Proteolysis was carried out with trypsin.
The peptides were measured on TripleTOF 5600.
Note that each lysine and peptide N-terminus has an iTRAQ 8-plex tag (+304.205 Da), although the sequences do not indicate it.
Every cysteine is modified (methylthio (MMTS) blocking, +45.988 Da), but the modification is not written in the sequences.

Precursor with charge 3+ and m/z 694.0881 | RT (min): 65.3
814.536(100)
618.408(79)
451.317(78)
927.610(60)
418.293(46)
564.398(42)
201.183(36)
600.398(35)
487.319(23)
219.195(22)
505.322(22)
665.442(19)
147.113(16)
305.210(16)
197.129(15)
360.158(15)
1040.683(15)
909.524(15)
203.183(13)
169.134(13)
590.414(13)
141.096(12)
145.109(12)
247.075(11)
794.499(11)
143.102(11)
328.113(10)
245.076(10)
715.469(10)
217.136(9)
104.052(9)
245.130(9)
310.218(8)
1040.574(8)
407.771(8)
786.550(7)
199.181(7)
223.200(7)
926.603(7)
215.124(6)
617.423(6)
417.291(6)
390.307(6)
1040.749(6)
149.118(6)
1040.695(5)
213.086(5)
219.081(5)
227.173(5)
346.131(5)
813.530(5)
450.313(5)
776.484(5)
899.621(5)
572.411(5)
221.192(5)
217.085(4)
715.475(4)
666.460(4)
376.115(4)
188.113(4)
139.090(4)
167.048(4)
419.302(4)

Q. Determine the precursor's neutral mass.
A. 2079.242 Da. Working: subtract the proton mass 1.00728 from the m/z, then multiply by 3.

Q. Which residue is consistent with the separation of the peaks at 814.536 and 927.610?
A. Delta = 113.074; match: leucine or isoleucine (L/I) (residue mass 113.084).

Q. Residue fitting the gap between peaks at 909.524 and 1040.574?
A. Subtraction gives 131.050, which matches the residue mass of methionine (M) (131.040).

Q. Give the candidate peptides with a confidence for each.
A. ISLPVILMDETLK
How sure: 0.99

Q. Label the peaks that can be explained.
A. [(451.317, "y1"), (564.398, "y2"), (665.442, "y3"), (794.499, "y4"), (909.524, "y5"), (1040.574, "y6"), (418.293, "b1"), (505.322, "b2"), (618.408, "b3"), (715.469, "b4"), (814.536, "b5"), (927.610, "b6"), (1040.695, "b7"), (776.484, "y4-H2O"), (487.319, "b2-H2O"), (600.398, "b3-H2O"), (390.307, "a1"), (590.414, "a3"), (899.621, "a6"), (169.134, "PV-CO internal"), (197.129, "PV internal"), (199.181, "IL-CO internal"), (217.136, "LM-CO internal"), (227.173, "IL internal"), (245.076, "DE internal"), (245.130, "LM internal"), (247.075, "MD internal"), (360.158, "LMD internal"), (376.115, "MDE internal"), (104.052, "Imm-M"), (305.210, "whole tag")]

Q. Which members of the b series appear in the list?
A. b1, b2, b3, b4, b5, b6 and b7.

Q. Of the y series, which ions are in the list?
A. y1, y2, y3, y4, y5 and y6.

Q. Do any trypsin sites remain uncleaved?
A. None present.